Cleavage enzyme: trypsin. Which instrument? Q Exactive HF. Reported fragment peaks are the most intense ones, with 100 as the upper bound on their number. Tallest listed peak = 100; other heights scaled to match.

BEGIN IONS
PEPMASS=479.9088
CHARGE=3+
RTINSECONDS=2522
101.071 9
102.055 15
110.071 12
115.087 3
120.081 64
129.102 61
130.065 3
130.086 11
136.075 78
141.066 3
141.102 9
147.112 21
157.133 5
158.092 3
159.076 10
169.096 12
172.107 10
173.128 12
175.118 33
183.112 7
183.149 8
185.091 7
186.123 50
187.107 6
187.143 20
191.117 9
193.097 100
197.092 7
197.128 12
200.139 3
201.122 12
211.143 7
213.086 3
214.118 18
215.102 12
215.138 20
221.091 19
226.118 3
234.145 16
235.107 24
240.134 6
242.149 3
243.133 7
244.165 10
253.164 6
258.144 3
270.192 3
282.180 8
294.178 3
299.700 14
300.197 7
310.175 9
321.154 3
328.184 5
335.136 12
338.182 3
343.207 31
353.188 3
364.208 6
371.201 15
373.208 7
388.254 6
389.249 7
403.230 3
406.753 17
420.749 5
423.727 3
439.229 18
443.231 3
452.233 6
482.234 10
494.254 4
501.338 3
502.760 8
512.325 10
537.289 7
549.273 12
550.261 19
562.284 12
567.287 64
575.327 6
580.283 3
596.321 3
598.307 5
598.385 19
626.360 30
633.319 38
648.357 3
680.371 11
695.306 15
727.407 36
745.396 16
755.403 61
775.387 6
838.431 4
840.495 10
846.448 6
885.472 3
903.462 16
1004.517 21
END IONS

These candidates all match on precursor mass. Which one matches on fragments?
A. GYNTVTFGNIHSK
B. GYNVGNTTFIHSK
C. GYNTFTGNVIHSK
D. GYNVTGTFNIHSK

D = GYNVTGTFNIHSK.

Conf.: 0.99
Annotation: 147.112 y1; 234.145 y2; 371.201 y3; 745.396 y6; 373.208 y6^2; 846.448 y7; 423.727 y7^2; 903.462 y8; 452.233 y8^2; 1004.517 y9; 502.760 y9^2; 221.091 b2; 335.136 b3; 129.102 y1-18; 130.086 y1-17; 353.188 y3-18; 885.472 y8-18; 443.231 y8-18^2; 494.254 y9-17^2; 193.097 a2; 240.134 internal VTG-18; 258.144 internal VTG; 338.182 internal IHS; 110.071 imm H; 120.081 imm F; 136.075 imm Y